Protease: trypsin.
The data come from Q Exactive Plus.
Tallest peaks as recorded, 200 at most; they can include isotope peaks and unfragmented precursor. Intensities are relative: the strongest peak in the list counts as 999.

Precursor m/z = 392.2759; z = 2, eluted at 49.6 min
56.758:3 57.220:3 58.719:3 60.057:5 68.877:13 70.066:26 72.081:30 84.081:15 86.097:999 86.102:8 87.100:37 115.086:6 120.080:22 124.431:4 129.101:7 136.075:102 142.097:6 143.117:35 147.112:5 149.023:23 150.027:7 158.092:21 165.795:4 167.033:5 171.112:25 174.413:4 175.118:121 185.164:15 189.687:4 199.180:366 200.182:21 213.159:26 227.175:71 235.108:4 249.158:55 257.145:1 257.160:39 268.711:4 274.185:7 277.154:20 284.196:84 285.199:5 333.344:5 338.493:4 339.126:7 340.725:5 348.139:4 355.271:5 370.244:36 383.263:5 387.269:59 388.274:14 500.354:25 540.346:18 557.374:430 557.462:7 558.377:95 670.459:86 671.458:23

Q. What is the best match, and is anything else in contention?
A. {"LLGILVR": "99%"}

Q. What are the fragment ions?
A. {"175.118": "y1", "274.185": "y2", "387.269": "y3", "500.354": "y4", "557.374": "y5", "670.459": "y6", "227.175": "b2", "284.196": "b3", "158.092": "y1-NH3", "257.160": "y2-NH3", "370.244": "y3-NH3", "540.346": "y5-NH3", "199.180": "a2", "143.117": "int(LG-CO)", "171.112": "int(LG)", "185.164": "int(LV-CO)", "213.159": "int(LV)", "383.263": "int(GILV)", "72.081": "imm V", "86.097": "imm L/I", "87.100": "imm L/I+i", "200.182": "a2+i", "285.199": "b3+i", "388.274": "y3+i", "558.377": "y5+i", "671.458": "y6+i"}

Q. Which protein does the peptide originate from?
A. CCR4-Not complex component Not1 C-terminal domain-containing protein (PHATR_10354, B5Y5J2), residues 237 to 243.

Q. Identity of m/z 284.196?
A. That's b3 at m/z 284.196, in other words the first 3 residues (LLG), charge 1+.

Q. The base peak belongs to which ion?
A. m/z 86.097 corresponds to imm L/I, i.e. the immonium ion of leucine or isoleucine.

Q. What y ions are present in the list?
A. y1, y2, y3, y4, y5 and y6.